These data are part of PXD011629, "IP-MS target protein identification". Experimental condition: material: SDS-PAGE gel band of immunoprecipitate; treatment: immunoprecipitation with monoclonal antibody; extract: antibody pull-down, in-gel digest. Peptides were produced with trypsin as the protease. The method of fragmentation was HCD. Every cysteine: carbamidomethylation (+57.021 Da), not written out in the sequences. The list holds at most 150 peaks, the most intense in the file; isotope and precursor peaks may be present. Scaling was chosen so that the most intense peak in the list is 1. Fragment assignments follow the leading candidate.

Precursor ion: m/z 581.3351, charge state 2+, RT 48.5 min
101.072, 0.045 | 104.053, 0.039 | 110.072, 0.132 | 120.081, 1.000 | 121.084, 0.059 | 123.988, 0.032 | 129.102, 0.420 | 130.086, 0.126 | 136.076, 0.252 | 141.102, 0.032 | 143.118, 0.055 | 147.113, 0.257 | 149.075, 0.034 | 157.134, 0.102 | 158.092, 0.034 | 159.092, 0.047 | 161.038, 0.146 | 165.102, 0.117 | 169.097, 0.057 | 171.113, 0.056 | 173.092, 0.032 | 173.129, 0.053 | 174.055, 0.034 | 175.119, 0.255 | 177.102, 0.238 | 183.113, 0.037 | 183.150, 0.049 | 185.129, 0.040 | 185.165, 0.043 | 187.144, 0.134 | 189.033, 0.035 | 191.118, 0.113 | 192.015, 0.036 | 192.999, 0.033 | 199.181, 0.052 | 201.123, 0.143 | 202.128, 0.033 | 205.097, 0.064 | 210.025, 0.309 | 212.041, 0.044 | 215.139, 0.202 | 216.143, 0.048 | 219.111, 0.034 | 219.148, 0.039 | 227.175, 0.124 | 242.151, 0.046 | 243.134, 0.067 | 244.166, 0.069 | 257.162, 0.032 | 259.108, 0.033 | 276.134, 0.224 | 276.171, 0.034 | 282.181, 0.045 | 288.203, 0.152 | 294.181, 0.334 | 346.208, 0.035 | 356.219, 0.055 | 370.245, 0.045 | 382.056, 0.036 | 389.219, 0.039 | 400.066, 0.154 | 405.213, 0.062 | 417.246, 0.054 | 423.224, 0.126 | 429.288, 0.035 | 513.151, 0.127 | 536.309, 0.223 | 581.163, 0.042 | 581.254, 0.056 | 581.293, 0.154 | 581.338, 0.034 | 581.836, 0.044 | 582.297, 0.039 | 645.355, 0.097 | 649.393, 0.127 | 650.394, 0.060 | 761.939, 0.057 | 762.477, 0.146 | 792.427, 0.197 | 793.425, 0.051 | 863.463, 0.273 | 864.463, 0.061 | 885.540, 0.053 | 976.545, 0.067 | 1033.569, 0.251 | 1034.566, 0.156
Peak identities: y1 (175.119); y2 (288.203); y3 (417.246); y5 (645.355); y6 (792.427); y7 (863.463); y8 (976.545); y9 (1033.569); b4 (370.245); y1-17 (158.092); b2-17 (169.097); b3-17 (282.181); prec(2+) (581.338); internal-GLA (242.151); internal-GLAF (389.219); immonium F (120.081); immonium F iso1 (121.084); prec(2+) iso1 (581.836); y6 iso1 (793.425); y7 iso1 (864.463); y9 iso1 (1034.566)
Suggested sequence: KGLAFLDELR (confidence 99%)
Protein: AT-rich interactive domain-containing protein 2 (ARID2, Q68CP9); Residues: 15-24; Order not fixed by the main ion series: L6-D7